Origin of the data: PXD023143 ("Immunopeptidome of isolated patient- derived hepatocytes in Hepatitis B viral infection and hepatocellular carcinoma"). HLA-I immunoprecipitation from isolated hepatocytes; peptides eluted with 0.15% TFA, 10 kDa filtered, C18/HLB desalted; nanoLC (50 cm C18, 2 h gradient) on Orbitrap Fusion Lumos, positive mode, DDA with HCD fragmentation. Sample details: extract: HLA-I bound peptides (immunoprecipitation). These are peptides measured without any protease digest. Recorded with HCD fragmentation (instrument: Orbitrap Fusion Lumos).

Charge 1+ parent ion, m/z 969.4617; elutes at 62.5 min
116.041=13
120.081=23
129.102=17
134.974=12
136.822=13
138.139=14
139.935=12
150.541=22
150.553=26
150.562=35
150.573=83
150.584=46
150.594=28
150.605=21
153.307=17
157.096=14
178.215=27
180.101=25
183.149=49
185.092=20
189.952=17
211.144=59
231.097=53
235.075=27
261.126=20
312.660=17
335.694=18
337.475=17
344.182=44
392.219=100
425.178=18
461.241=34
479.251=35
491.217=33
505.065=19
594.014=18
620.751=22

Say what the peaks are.
392.219 y3 | 479.251 y4 | 231.097 b2 | 344.182 b3 | 491.217 b4 | 461.241 y4-H2O

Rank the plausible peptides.
TEIM[Oxidation]SPLY
Probability correct: 0.99